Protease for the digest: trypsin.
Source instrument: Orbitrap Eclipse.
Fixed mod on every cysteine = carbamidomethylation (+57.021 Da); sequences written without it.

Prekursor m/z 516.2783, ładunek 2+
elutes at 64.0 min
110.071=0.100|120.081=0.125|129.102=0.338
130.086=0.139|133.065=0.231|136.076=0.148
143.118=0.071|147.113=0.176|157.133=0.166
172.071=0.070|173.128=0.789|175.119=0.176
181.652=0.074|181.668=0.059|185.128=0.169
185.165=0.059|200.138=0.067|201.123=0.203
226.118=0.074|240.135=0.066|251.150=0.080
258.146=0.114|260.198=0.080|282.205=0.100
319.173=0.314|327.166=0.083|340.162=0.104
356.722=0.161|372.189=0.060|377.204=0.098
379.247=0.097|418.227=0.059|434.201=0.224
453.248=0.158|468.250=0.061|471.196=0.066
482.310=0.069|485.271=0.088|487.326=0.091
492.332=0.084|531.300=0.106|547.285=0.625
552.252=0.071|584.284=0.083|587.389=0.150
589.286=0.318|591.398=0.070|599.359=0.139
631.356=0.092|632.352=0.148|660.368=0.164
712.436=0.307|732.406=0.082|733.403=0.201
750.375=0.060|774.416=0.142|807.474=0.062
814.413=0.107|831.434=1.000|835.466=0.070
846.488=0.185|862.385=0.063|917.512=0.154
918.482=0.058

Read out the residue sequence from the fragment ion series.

Neutral mass 1030.542 Da (precursor m/z 516.2783, 2+).

y-ion series, C-terminus onward, starting at 19.018 (water plus a proton):
y1 175.119: +156.101 = R
y3 319.173: +144.054 = perhaps G + S (order unknown)
y4 434.201: +115.028 = D
y5 547.285: +113.084 = L/I
y6 660.368: +113.083 = L/I
y7 774.416: +114.048 = N
y8 831.434: +57.018 = G
MH+ exceeds the last y ion by 200.12, corresponding to perhaps L/I + S, or T + V (order unknown)

From a start of one proton (1.007), the b ions read from the N-terminal end:
b2 201.123: +200.116 = perhaps L/I + S, or T + V (order unknown)
b3 258.146: +57.023 = G
b4 372.189: +114.043 = N
b5 485.271: +113.082 = L/I

The steps fix [200.116 Da]GNLLD[144.054 Da]R, where a mass stands for residues that they leave open. L is written for L/I.

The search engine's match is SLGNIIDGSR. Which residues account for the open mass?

SL weighs 200.116, for the gap of 200.116.
GS weighs 144.053, for the gap of 144.054.
The whole peptide comes to 1030.541 Da, against 1030.542 measured.

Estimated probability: 99%
Explained peaks:
172.071	internal GN
173.128	a2+
175.119	y1+
201.123	b2+
240.135	b3-H2O+
258.146	b3+
319.173	y3+
372.189	b4+
434.201	y4+
468.250	b5-NH3+
485.271	b5+
547.285	y5+
660.368	y6+
774.416	y7+
814.413	y8-NH3+
831.434	y8+
Probable co-eluting peptide: LKHLVDEPQNLIK/3 at m/z 516.30, with y1+ 147.113, y2+ 260.198, b3+ 379.247, y4+ 487.326, b4+ 492.332, b5+ 591.398, y6+ 712.436, b7+ 835.466